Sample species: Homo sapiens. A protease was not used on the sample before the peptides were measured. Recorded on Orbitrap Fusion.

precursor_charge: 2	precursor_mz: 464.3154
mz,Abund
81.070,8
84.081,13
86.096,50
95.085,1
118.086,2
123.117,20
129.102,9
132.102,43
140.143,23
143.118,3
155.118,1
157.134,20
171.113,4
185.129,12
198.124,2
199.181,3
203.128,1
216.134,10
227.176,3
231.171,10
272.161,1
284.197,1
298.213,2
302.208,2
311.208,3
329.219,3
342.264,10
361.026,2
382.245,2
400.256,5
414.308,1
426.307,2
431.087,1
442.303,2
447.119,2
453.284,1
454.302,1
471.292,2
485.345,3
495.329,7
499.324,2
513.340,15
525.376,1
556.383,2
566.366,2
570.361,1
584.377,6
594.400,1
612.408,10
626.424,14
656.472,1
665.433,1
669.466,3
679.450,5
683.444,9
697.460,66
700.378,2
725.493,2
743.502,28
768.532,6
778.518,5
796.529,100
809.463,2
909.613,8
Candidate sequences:
#1 ALSKIIAVL: confident
Chemical formula: C44H82N10O11
Calculated monoisotopic mass: 926.6165 Da
Bond coverage: 7 of 8
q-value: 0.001
Labelled peaks:
* 132.10 = y1 +L
* 231.17 = y2 +V
* 302.21 = y3 +A
* 656.47 = y6 +KII
* 743.50 = y7 +S
* 185.13 = b2 +AL
* 272.16 = b3 +S
* 400.26 = b4 +K
* 513.34 = b5 +I
* 626.42 = b6 +I
* 697.46 = b7 +A
* 796.53 = b8 +V
* 284.20 = y3-H2O
* 725.49 = y7-H2O
* 382.25 = b4-H2O
* 495.33 = b5-H2O
* 679.45 = b7-H2O
* 778.52 = b8-H2O
* 157.13 = a2
* 485.35 = a5
* 669.47 = a7
* 768.53 = a8
* 143.12 = internal-AV-CO
* 171.11 = internal-AV
* 198.12 = internal-SK-H2O
* 199.18 = internal-II-CO
* 216.13 = internal-SK
* 227.18 = internal-II
* 298.21 = internal-IIA
* 311.21 = internal-LSK-H2O
* 329.22 = internal-LSK
* 426.31 = internal-KIIA
* 442.30 = internal-LSKI
* 84.08 = imm(K-NH3)
* 86.10 = imm(L/I)